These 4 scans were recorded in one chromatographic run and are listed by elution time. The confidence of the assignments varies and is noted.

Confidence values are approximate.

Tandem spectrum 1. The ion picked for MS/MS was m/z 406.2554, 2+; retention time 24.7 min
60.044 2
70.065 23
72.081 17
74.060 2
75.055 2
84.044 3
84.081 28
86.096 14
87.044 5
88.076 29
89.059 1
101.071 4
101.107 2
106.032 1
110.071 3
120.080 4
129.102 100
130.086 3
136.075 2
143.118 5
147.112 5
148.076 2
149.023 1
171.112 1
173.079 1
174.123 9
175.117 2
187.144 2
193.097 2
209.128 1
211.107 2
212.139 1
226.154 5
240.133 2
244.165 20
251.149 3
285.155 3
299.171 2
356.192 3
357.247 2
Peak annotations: 147.112: y1, 244.165: y2, 357.247: y3, 285.155: b2, 356.192: b3, 130.086: y1-NH3, 226.154: y2-H2O, 129.102: a1, 143.118: internal AV-CO, 171.112: internal AV, 299.171: internal QAV, 70.065: immonium P, 72.081: immonium V, 84.044: immonium Q-NH3, 84.081: immonium K-NH3, 86.096: immonium L/I, 101.071: immonium Q, 101.107: immonium K
Putative IDs:
#1 [+57.0215]-VQAVIPK, 40%
#2 something else, 60%
Precursor neutral mass: 810.496 Da

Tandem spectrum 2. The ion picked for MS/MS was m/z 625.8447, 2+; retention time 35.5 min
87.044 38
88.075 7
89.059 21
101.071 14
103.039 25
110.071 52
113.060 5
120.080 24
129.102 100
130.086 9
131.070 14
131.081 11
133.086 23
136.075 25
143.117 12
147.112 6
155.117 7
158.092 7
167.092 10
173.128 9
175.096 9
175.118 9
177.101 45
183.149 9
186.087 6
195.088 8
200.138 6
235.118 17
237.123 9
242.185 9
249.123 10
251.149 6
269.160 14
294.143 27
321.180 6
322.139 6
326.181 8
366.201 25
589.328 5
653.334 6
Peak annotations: 269.160: y2, 326.181: y3, 653.334: y7, 251.149: y2-H2O, 110.071: immonium H
Putative IDs:
#1 KVADALANAAGHL, 70%
#2 something else, 30%
Precursor neutral mass: 1249.675 Da

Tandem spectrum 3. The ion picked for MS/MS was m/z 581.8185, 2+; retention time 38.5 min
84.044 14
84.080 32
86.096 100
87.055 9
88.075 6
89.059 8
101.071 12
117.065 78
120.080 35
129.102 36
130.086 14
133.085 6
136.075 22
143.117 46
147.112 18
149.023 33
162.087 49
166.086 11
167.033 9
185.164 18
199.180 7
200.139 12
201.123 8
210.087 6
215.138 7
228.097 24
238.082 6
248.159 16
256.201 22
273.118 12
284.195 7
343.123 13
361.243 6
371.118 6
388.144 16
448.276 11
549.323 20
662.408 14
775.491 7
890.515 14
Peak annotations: 147.112: y1, 248.159: y2, 361.243: y3, 448.276: y4, 549.323: y5, 662.408: y6, 775.491: y7, 890.515: y8, 273.118: b2, 388.144: b3, 129.102: y1-H2O, 130.086: y1-NH3, 371.118: b3-NH3, 117.065: a1, 201.123: internal SL, 215.138: internal LT, 84.044: immonium Q-NH3, 84.080: immonium K-NH3, 86.096: immonium L/I, 101.071: immonium Q
Putative IDs:
#1 [+57.0215]-SQDLLTSLTK, 70%
#2 something else, 30%
Precursor neutral mass: 1161.622 Da

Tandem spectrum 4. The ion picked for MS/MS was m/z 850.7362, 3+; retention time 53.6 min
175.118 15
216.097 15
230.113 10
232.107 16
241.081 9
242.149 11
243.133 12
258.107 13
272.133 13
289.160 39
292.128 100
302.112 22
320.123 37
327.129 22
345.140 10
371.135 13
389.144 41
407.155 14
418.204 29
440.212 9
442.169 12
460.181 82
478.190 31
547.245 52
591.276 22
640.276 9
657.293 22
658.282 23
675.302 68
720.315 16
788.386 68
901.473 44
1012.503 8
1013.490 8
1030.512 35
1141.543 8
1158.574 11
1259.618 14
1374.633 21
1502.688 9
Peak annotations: 175.118: y1, 289.160: y2, 418.204: y3, 547.245: y4, 675.302: y5, 788.386: y6, 901.473: y7, 1030.512: y8, 1158.574: y9, 1259.618: y10, 1374.633: y11, 320.123: b2, 407.155: b3, 478.190: b4, 591.276: b5, 720.315: b6, 272.133: y2-NH3, 657.293: y5-H2O, 658.282: y5-NH3, 1012.503: y8-H2O, 1013.490: y8-NH3, 1141.543: y9-NH3, 302.112: b2-H2O, 389.144: b3-H2O, 460.181: b4-H2O, 292.128: a2, 216.097: internal SQ, 230.113: internal TQ, 242.149: internal QL, 243.133: internal LE, 258.107: internal QE, 327.129: internal ESQ-H2O, 345.140: internal ESQ
Putative IDs:
#1 [+57.0215]-DFSALESQLQDTQELLQEENR, 75%
#2 something else, 25%
Precursor neutral mass: 2549.187 Da

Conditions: Digestion protease: trypsin. The experiment used HCD for fragmentation.